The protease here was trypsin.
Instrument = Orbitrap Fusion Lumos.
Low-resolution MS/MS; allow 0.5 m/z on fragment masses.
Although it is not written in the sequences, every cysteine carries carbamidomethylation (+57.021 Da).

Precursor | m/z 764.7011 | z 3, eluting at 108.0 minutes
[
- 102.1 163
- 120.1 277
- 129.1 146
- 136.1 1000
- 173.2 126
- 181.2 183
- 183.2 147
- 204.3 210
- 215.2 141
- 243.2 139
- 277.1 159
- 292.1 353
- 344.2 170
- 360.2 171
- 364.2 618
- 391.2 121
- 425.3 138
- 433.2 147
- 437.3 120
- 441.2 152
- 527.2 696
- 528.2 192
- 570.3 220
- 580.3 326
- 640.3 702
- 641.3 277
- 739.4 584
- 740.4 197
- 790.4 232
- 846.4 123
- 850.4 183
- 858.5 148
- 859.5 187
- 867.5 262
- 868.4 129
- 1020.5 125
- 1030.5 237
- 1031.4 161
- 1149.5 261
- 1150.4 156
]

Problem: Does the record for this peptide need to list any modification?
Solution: Yes, list oxidation on M5.

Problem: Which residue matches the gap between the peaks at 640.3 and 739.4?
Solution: The gap equals 99.1 and corresponds to valine (V), which has a residue mass of 99.1.

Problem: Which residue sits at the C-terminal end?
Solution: Lysine (K)

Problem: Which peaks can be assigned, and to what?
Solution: 120.1 is immonium F, 129.1 is y1-H2O, 136.1 is immonium Y, 204.3 is y2, 364.2 is y3, 433.2 is b4, 527.2 is y4, 528.2 is y4 isotope, 580.3 is b5, 640.3 is y5, 641.3 is y5 isotope, 739.4 is y6, 740.4 is y6 isotope, 790.4 is b7, 850.4 is y7-NH3, 867.5 is y7, 868.4 is y7 isotope, 1020.5 is b9, 1030.5 is y8, 1031.4 is y8 isotope, 1149.5 is b10, 1150.4 is b10 isotope

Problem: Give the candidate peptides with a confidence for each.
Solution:
1) FGVEM[+15.9949]PITEEIYQVLYCGK (confidence 99%)

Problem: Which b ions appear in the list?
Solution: b4, b5, b7, b9 and b10.

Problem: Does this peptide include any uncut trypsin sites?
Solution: No site was missed.

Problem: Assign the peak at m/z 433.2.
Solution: Peak at m/z 433.2, assigned b4: the first 4 residues (FGVE), charge 1+.